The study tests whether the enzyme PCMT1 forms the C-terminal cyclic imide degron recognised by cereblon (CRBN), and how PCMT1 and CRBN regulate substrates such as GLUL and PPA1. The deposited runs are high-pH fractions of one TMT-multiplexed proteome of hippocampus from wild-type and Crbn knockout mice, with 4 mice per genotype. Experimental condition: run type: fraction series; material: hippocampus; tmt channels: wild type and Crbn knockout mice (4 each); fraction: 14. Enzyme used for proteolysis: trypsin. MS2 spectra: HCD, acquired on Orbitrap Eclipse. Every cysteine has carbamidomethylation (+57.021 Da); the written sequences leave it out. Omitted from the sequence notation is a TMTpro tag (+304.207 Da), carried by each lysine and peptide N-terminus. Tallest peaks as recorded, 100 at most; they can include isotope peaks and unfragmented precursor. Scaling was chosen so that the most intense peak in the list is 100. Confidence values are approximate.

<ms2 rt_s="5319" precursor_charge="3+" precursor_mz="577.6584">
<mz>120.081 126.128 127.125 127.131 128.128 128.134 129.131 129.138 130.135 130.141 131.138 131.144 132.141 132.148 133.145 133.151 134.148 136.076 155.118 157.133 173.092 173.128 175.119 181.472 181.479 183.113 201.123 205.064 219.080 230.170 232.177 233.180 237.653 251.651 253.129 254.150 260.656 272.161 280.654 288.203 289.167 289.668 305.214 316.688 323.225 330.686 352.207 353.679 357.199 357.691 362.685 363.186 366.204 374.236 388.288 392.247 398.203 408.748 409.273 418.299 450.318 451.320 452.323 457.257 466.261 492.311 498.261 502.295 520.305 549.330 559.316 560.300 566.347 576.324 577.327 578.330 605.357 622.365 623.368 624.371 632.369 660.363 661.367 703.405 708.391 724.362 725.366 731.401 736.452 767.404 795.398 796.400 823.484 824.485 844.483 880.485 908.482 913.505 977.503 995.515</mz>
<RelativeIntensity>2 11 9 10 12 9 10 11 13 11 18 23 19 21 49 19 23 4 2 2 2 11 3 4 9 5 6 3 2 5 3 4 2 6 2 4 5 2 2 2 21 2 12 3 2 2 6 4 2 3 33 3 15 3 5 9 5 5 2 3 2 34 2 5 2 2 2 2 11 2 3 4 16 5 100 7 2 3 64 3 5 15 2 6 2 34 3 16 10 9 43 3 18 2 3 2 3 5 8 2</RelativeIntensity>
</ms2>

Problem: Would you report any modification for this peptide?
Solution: Yes, it bears oxidation on M4.

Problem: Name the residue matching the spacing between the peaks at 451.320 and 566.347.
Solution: The two peaks differ by 115.027; this matches aspartate (D), residue mass 115.027.

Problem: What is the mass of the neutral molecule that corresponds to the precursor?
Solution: Evaluating 3 × (m/z − 1.00728) gives 1729.953 Da.

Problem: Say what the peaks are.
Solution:
| m/z | ion |
|---|---|
| 126.128 | tag reporter |
| 127.125 | tag reporter |
| 127.131 | tag reporter |
| 128.128 | tag reporter |
| 128.134 | tag reporter |
| 129.131 | tag reporter |
| 129.138 | tag reporter |
| 130.135 | tag reporter |
| 130.141 | tag reporter |
| 131.138 | tag reporter |
| 131.144 | tag reporter |
| 132.141 | tag reporter |
| 132.148 | tag reporter |
| 133.145 | tag reporter |
| 133.151 | tag reporter |
| 134.148 | tag reporter |
| 173.128 | internal-LS-CO |
| 183.113 | internal-LS-H2O |
| 201.123 | internal-LS |
| 205.064 | internal-GM(ox) |
| 219.080 | internal-M(ox)A |
| 254.150 | internal-ALS-H2O |
| 272.161 | internal-ALS |
| 305.214 | intact tag |
| 392.247 | b1 |
| 451.320 | y1 |
| 452.323 | y1 isotope |
| 492.311 | a2 |
| 502.295 | b2-H2O |
| 520.305 | b2 |
| 549.330 | a3 |
| 559.316 | b3-H2O |
| 560.300 | b3-NH3 |
| 566.347 | y2 |
| 605.357 | y3-H2O |
| 623.368 | y3 |
| 624.371 | y3 isotope |
| 660.363 | b4-CH4SO |
| 661.367 | b4-CH4SO isotope |
| 724.362 | b4 |
| 725.366 | b4 isotope |
| 731.401 | b5-CH4SO |
| 736.452 | y4 |
| 767.404 | a5 |
| 795.398 | b5 |
| 796.400 | b5 isotope |
| 823.484 | y5 |
| 824.485 | y5 isotope |
| 844.483 | b6-CH4SO |
| 880.485 | a6 |
| 908.482 | b6 |
| 977.503 | b7-H2O |
| 995.515 | b7 |

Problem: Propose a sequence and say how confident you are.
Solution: SQGM(ox)ALSLGDK, probability 0.99

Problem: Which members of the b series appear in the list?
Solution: b1, b2, b4, b5, b6 and b7.